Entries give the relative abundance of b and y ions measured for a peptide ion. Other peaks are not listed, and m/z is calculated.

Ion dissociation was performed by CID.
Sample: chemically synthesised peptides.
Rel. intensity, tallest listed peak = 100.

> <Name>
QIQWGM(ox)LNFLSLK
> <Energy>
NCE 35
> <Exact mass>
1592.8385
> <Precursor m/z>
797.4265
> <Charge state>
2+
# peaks
1. 242.1499, 4 <b2>
2. 260.1969, 11 <y2>
3. 347.2289, 33 <y3>
4. 361.2158, 7 <y6^2>
5. 370.2085, 15 <b3>
6. 417.7578, 22 <y7^2>
7. 460.3130, 15 <y4>
8. 491.2755, 11 <y8^2>
9. 519.7863, 11 <y9^2>
10. 556.2878, 37 <b4>
11. 607.3813, 44 <y5>
12. 613.3093, 37 <b5>
13. 676.8552, 85 <y11^2>
14. 721.4243, 67 <y6>
15. 733.3972, 63 <y12^2>
16. 760.3447, 100 <b6>
17. 834.5084, 48 <y7>
18. 873.4287, 44 <b7>
19. 981.5438, 30 <y8>
20. 987.4717, 7 <b8>
21. 1038.5652, 63 <y9>
22. 1134.5400, 15 <b9>
23. 1224.6445, 48 <y10>
24. 1247.6241, 7 <b10>
25. 1334.6561, 11 <b11>
26. 1352.7031, 26 <y11>
27. 1447.7402, 22 <b12>
28. 1465.7872, 4 <y12>

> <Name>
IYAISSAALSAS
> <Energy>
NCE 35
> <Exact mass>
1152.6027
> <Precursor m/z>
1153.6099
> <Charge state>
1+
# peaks
1. 461.2758, 2 <b4>
2. 548.3079, 2 <b5>
3. 606.3093, 2 <y7>
4. 693.3414, 5 <y8>
5. 706.3770, 11 <b7>
6. 777.4141, 74 <b8>
7. 806.4254, 5 <y9>
8. 877.4625, 3 <y10>
9. 890.4982, 100 <b9>
10. 977.5302, 51 <b10>
11. 1048.5674, 100 <b11>

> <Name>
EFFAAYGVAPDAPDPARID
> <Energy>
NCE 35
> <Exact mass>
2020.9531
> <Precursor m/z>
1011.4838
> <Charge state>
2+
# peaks
1. 403.2299, 2 <y3>
2. 424.1867, 2 <b3>
3. 495.2238, 1 <b4>
4. 566.2609, 6 <b5>
5. 571.3198, 13 <y5>
6. 686.3468, 2 <y6>
7. 728.8570, 3 <y14^2>
8. 729.3243, 11 <b6>
9. 764.3755, 2 <y15^2>
10. 783.3995, 15 <y7>
11. 786.3457, 6 <b7>
12. 799.8941, 3 <y16^2>
13. 854.4366, 19 <y8>
14. 873.4283, 12 <y17^2>
15. 885.4141, 37 <b8>
16. 888.4230, 12 <b17^2>
17. 944.9650, 39 <b18^2>
18. 946.9625, 5 <y18^2>
19. 956.4512, 60 <b9>
20. 969.4636, 9 <y9>
21. 1053.5040, 2 <b10>
22. 1066.5164, 100 <y10>
23. 1137.5535, 77 <y11>
24. 1168.5310, 6 <b11>
25. 1236.6219, 8 <y12>
26. 1239.5681, 11 <b12>
27. 1293.6433, 36 <y13>
28. 1451.6478, 7 <b14>
29. 1456.7067, 15 <y14>
30. 1527.7438, 7 <y15>
31. 1548.7006, 1 <b15>
32. 1598.7809, 2 <y16>
33. 1619.7377, 1 <b16>

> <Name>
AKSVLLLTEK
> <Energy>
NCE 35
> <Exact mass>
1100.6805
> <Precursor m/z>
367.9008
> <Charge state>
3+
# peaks
1. 147.1128, 33 <y1>
2. 189.1052, 5 <y3^2>
3. 200.1394, 7 <b2>
4. 245.6472, 53 <y4^2>
5. 250.1656, 33 <b5^2>
6. 276.1554, 7 <y2>
7. 302.1892, 58 <y5^2>
8. 306.7076, 74 <b6^2>
9. 358.7313, 72 <y6^2>
10. 377.2031, 70 <y3>
11. 386.2398, 26 <b4>
12. 413.7735, 5 <b8^2>
13. 451.7815, 5 <y8^2>
14. 478.2948, 5 <b9^2>
15. 490.2871, 100 <y4>
16. 499.3239, 95 <b5>
17. 515.8290, 5 <y9^2>
18. 603.3712, 33 <y5>
19. 612.4079, 40 <b6>